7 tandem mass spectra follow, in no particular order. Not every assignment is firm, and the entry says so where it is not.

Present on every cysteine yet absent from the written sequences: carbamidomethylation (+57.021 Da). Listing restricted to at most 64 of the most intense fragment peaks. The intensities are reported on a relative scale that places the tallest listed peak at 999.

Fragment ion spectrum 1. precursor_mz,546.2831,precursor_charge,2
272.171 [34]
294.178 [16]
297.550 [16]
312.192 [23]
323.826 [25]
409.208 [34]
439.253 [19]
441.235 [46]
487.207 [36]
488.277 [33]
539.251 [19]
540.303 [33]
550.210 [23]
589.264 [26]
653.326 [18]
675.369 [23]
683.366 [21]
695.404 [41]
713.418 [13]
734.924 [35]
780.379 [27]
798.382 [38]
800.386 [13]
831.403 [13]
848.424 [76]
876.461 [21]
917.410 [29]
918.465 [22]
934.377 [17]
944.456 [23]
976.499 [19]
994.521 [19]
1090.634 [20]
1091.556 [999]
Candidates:
#1 PK[hydroxyisobutyryl]ELEDFK | 40%
Assignments:
272.171 [34] [?]
294.178 [16] [y2]
297.550 [16] [?]
312.192 [23] [b2]
323.826 [25] [?]
409.208 [34] [y3]
439.253 [19] [?]
441.235 [46] [b3]
487.207 [36] [?]
488.277 [33] [?]
539.251 [19] [?]
540.303 [33] [?]
550.210 [23] [?]
589.264 [26] [?]
653.326 [18] [?]
675.369 [23] [?]
683.366 [21] [b5]
695.404 [41] [?]
713.418 [13] [?]
734.924 [35] [?]
780.379 [27] [y6]
798.382 [38] [b6]
800.386 [13] [?]
831.403 [13] [?]
848.424 [76] [?]
876.461 [21] [?]
917.410 [29] [?]
918.465 [22] [?]
934.377 [17] [?]
944.456 [23] [?]
976.499 [19] [y7-H2O]
994.521 [19] [y7]
1090.634 [20] [?]
1091.556 [999] [precursor]

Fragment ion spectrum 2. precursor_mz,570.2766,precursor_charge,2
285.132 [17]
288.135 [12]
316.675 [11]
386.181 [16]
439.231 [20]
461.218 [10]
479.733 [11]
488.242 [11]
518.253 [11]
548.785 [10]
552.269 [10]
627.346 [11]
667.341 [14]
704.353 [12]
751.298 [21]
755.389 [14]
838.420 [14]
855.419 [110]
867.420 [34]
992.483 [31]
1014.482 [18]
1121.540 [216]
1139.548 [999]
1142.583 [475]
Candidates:
#1 FHTSYDK[hydroxyisobutyryl]R | 40%
Assignments:
285.132 [17] [b2]
288.135 [12] [?]
316.675 [11] [?]
386.181 [16] [b3]
439.231 [20] [?]
461.218 [10] [?]
479.733 [11] [?]
488.242 [11] [?]
518.253 [11] [?]
548.785 [10] [?]
552.269 [10] [?]
627.346 [11] [?]
667.341 [14] [y4]
704.353 [12] [?]
751.298 [21] [b6]
755.389 [14] [?]
838.420 [14] [?]
855.419 [110] [y6]
867.420 [34] [?]
992.483 [31] [y7]
1014.482 [18] [?]
1121.540 [216] [?]
1139.548 [999] [precursor]
1142.583 [475] [?]

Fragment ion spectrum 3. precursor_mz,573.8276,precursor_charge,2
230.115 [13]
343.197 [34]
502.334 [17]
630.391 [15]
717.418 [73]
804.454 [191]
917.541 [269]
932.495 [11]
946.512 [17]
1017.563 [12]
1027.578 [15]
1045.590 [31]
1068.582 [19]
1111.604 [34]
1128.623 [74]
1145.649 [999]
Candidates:
#1 TQLSSQK[hydroxyisobutyryl]LR | 90%
Mass error: +0.2 ppm; Cleavages seen: 6 of 8; Source protein: V-type proton ATPase subunit H (Atp6v1h, Q8BVE3)
Assignments:
230.115 [13] [b2]
343.197 [34] [b3]
502.334 [17] [y3]
630.391 [15] [y4]
717.418 [73] [y5]
804.454 [191] [y6]
917.541 [269] [y7]
932.495 [11] [?]
946.512 [17] [?]
1017.563 [12] [?]
1027.578 [15] [y8-H2O]
1045.590 [31] [y8]
1068.582 [19] [?]
1111.604 [34] [?]
1128.623 [74] [?]
1145.649 [999] [?]

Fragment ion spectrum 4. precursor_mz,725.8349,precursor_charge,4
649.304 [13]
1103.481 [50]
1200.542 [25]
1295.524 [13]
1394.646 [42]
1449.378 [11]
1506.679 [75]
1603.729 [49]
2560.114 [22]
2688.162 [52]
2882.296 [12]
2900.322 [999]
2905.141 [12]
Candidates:
#1 VIQWCTHHK[hydroxyisobutyryl]DDPPPPEDDENKEK | 35%
Assignments:
649.304 [13] [y11++]
1103.481 [50] [y9]
1200.542 [25] [y10]
1295.524 [13] [?]
1394.646 [42] [y12]
1449.378 [11] [?]
1506.679 [75] [b11]
1603.729 [49] [b12]
2560.114 [22] [y20]
2688.162 [52] [y21]
2882.296 [12] [?]
2900.322 [999] [precursor]
2905.141 [12] [?]

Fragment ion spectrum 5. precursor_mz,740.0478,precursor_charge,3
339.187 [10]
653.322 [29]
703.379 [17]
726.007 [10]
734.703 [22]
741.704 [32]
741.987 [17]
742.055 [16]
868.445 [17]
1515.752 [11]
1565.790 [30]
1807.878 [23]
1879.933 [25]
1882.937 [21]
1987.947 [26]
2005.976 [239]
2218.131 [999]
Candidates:
#1 LVQAQYWHDPIK[hydroxyisobutyryl]ESVYR | 35%
Assignments:
339.187 [10] [?]
653.322 [29] [y5]
703.379 [17] [b6]
726.007 [10] [?]
734.703 [22] [?]
741.704 [32] [?]
741.987 [17] [?]
742.055 [16] [?]
868.445 [17] [?]
1515.752 [11] [y11]
1565.790 [30] [b12]
1807.878 [23] [?]
1879.933 [25] [?]
1882.937 [21] [?]
1987.947 [26] [y15-H2O]
2005.976 [239] [y15]
2218.131 [999] [precursor]

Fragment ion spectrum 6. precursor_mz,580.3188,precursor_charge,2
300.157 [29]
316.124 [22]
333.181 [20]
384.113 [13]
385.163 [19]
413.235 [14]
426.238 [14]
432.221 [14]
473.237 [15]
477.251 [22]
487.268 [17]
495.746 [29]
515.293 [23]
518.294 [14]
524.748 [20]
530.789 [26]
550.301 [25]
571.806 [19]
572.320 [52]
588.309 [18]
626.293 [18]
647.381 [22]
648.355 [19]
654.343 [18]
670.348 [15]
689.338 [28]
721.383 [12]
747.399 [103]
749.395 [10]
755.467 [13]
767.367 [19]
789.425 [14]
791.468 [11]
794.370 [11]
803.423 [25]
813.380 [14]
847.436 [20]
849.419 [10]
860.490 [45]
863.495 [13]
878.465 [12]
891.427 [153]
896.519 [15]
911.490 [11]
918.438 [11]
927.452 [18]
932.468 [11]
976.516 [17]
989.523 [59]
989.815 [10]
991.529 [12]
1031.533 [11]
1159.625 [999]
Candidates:
#1 VAEITK[hydroxyisobutyryl]EQR | 40%
Assignments:
300.157 [29] [b3]
316.124 [22] [?]
333.181 [20] [?]
384.113 [13] [?]
385.163 [19] [?]
413.235 [14] [b4]
426.238 [14] [?]
432.221 [14] [y3]
473.237 [15] [?]
477.251 [22] [?]
487.268 [17] [?]
495.746 [29] [?]
515.293 [23] [?]
518.294 [14] [?]
524.748 [20] [?]
530.789 [26] [y8++]
550.301 [25] [?]
571.806 [19] [precursor-NH3++]
572.320 [52] [?]
588.309 [18] [?]
626.293 [18] [?]
647.381 [22] [?]
648.355 [19] [?]
654.343 [18] [?]
670.348 [15] [?]
689.338 [28] [?]
721.383 [12] [?]
747.399 [103] [y5]
749.395 [10] [?]
755.467 [13] [?]
767.367 [19] [?]
789.425 [14] [?]
791.468 [11] [?]
794.370 [11] [?]
803.423 [25] [?]
813.380 [14] [?]
847.436 [20] [?]
849.419 [10] [?]
860.490 [45] [y6]
863.495 [13] [?]
878.465 [12] [?]
891.427 [153] [?]
896.519 [15] [?]
911.490 [11] [?]
918.438 [11] [?]
927.452 [18] [?]
932.468 [11] [?]
976.516 [17] [?]
989.523 [59] [y7]
989.815 [10] [?]
991.529 [12] [?]
1031.533 [11] [?]
1159.625 [999] [?]

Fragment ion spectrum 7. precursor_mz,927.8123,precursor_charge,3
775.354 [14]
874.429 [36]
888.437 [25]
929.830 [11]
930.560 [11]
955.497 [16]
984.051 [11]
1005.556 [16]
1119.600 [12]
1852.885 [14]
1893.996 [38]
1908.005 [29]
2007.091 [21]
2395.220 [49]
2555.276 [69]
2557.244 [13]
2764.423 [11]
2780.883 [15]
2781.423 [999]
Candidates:
#1 LICCDILDVLDK[hydroxyisobutyryl]HLIPAANTGESK | 35%
Assignments:
775.354 [14] [b6]
874.429 [36] [y9]
888.437 [25] [b7]
929.830 [11] [?]
930.560 [11] [?]
955.497 [16] [?]
984.051 [11] [?]
1005.556 [16] [?]
1119.600 [12] [?]
1852.885 [14] [?]
1893.996 [38] [y17]
1908.005 [29] [b15]
2007.091 [21] [y18]
2395.220 [49] [y21]
2555.276 [69] [y22]
2557.244 [13] [?]
2764.423 [11] [?]
2780.883 [15] [?]
2781.423 [999] [precursor]

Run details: The sample is from Mus musculus. The digesting enzyme was trypsin. Data acquired on timsTOF Pro. Charge deconvolution was applied to those fragments whose charge was readable.